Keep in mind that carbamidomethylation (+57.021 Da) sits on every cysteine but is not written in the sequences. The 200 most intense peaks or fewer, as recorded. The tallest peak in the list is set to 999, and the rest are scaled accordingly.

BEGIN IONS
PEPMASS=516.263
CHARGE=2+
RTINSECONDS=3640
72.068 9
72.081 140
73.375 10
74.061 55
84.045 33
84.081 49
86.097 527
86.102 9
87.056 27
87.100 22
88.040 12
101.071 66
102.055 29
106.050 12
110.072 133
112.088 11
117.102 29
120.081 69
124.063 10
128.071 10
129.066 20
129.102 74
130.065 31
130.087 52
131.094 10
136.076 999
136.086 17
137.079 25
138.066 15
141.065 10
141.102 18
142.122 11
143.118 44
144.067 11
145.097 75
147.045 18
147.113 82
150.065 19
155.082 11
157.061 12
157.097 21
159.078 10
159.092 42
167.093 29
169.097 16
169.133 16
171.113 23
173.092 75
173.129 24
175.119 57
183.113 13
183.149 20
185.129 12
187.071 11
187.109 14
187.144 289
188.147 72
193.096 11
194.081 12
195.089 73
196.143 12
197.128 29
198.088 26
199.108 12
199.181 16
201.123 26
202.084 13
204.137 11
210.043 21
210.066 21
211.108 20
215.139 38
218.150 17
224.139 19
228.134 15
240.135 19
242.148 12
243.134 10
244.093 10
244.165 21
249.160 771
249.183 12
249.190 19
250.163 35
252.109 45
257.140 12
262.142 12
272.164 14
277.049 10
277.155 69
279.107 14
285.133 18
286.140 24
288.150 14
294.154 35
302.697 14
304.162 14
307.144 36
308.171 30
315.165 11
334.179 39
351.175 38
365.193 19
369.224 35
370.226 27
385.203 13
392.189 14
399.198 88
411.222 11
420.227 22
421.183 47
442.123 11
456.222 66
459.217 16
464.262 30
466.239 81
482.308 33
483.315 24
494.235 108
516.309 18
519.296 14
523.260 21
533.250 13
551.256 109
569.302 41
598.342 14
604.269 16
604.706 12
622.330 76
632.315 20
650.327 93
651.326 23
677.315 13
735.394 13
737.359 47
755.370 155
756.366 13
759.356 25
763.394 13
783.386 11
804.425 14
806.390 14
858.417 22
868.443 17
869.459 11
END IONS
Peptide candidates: {"YIGEIGHGVS": "75%", "other": "25%"}
Neutral mass: 1030.511 Da
Labelled peaks:
m/z 72.081: imm. V
m/z 84.045: imm. E-H2O
m/z 86.097: imm. L/I
m/z 87.100: imm. L/I isotope
m/z 88.040: y1-H2O
m/z 102.055: imm. E
m/z 106.050: y1
m/z 110.072: imm. H
m/z 129.102: GV-CO internal
m/z 136.076: imm. Y
m/z 137.079: imm. Y isotope
m/z 143.118: IG-CO internal
m/z 157.097: GV internal
m/z 159.078: GE-CO internal
m/z 167.093: GH-CO internal
m/z 171.113: IG internal
m/z 187.071: GE internal
m/z 187.109: y2-H2O
m/z 195.089: GH internal
m/z 215.139: EI-CO internal
m/z 243.134: EI internal
m/z 249.160: a2
m/z 250.163: a2 isotope
m/z 252.109: GHG internal
m/z 262.142: y3
m/z 277.155: b2
m/z 294.154: HGV internal
m/z 308.171: IGH internal
m/z 334.179: b3
m/z 351.175: GHGV internal
m/z 365.193: IGHG internal
m/z 399.198: y4
m/z 456.222: y5
m/z 569.302: y6
m/z 737.359: y8-H2O
m/z 755.370: y8
m/z 868.443: y9

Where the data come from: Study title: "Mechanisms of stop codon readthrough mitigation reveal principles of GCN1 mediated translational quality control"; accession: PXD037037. Species listed for the study: Caenorhabditis elegans and Homo sapiens. Peptides were produced with trypsin as the protease. Instrument and fragmentation method: Q Exactive HF, HCD.